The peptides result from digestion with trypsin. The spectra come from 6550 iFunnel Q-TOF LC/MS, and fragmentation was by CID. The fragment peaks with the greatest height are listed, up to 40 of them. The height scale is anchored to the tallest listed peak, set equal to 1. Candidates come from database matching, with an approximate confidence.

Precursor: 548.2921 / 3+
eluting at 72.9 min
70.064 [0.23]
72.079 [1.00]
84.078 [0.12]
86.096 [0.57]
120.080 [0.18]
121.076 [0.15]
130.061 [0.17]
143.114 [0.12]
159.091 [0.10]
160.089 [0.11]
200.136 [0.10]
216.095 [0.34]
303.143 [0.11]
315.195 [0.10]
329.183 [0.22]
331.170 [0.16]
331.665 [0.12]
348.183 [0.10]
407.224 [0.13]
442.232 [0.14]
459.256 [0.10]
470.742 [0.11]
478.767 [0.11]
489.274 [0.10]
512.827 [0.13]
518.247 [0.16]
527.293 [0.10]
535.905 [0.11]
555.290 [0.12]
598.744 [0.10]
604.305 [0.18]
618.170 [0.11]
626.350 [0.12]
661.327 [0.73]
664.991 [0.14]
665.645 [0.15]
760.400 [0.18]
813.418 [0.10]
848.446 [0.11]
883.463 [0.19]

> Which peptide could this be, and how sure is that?
TNIPSIWAVGDVTNR - very strong

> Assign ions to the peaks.
72.079: imm. V
661.327: y(6)+
86.096: imm. L/I
216.095: b(2)+
70.064: imm. P
329.183: b(3)+
883.463: b(8)+
760.400: y(7)+
604.305: y(5)+
331.170: y(6)++
626.350: b(6)+
555.290: internal-PSIWA
489.274: y(4)+
159.091: imm. W
813.418: y(8)-H2O+